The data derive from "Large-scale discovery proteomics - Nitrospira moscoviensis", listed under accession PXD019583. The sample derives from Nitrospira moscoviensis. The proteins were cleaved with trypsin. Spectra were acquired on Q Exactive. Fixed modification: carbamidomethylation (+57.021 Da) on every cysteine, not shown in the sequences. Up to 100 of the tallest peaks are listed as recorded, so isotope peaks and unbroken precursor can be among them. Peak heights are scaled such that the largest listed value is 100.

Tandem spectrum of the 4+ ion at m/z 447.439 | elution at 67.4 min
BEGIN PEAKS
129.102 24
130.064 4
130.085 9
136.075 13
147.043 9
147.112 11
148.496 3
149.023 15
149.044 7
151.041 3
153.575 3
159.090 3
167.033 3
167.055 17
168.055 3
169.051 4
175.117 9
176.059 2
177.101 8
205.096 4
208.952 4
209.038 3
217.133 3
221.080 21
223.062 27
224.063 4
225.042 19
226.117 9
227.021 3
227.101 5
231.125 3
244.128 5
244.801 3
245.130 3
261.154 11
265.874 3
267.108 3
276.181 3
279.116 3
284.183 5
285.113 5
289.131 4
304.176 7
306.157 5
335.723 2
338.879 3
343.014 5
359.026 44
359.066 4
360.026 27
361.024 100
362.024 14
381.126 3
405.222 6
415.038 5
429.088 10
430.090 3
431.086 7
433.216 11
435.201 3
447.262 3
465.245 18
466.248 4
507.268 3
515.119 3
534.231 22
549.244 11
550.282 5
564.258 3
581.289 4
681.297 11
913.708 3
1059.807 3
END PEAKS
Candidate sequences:
  LFDGMSPSEMQEMER	90%
Modified residues: none | Share of listed intensity explained: 4% | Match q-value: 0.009 | Protein: Transcriptional regulator (NITMOv2_4136, A0A0K2GHS5)
Ion assignments: 175.117 y1; 433.216 b4; 435.201 y3; 564.258 b5